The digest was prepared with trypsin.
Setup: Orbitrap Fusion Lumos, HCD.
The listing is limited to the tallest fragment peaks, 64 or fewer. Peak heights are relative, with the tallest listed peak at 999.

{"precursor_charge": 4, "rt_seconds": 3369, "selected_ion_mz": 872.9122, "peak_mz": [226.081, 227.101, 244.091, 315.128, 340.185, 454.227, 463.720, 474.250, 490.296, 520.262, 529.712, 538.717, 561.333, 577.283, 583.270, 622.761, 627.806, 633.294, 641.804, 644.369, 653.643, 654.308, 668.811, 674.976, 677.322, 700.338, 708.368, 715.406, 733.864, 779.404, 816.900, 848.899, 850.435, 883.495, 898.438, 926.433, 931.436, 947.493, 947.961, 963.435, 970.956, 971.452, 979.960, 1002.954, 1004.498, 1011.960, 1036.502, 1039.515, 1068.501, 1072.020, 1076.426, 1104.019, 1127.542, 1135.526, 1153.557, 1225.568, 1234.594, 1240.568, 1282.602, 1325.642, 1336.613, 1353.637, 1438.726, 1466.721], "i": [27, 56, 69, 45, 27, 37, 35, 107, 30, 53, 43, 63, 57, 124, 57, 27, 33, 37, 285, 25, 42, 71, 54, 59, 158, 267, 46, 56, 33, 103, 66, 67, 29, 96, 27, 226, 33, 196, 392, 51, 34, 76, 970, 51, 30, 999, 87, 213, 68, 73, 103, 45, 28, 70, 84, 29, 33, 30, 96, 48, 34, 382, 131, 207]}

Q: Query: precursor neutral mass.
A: A neutral mass of 3487.620 Da follows from (m/z − 1.00728) × 4.

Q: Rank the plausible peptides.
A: LDRWEPELNEAIPNDERDTTM(ox)PAAM(ox)ATTLR (very strong, 99%)

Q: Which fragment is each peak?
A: 226.081 is NE-18 internal; 227.101 is EP internal; 244.091 is NE internal; 315.128 is NEA internal; 340.185 is PEL internal; 454.227 is PELN internal; 463.720 is b7^2; 474.250 is y9^2; 490.296 is y4; 520.262 is b8^2; 561.333 is y5; 577.283 is b9^2; 583.270 is PELNE internal; 633.294 is b10-17^2; 641.804 is b10^2; 644.369 is y6-64; 654.308 is PELNEA internal; 668.811 is b11-17^2; 674.976 is y18^3; 677.322 is b11^2; 700.338 is b5; 708.368 is y6; 715.406 is y7-64; 733.864 is b12^2; 779.404 is y7; 816.900 is y15-64^2; 848.899 is y15^2; 850.435 is y8; 883.495 is y9-64; 898.438 is a7; 926.433 is b7; 931.436 is y17-64^2; 947.493 is y9; 963.435 is y17^2; 979.960 is y18-64^2; 1002.954 is y18-18^2; 1011.960 is y18^2; 1036.502 is y19-64^2; 1039.515 is b8; 1068.501 is y19^2; 1072.020 is y20-64^2; 1104.019 is y20^2; 1153.557 is b9; 1225.568 is y22^2; 1282.602 is b10; 1325.642 is a11; 1336.613 is b11-17; 1353.637 is b11; 1438.726 is a12; 1466.721 is b12

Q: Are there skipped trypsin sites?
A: Missed after R3 and R17; count 2.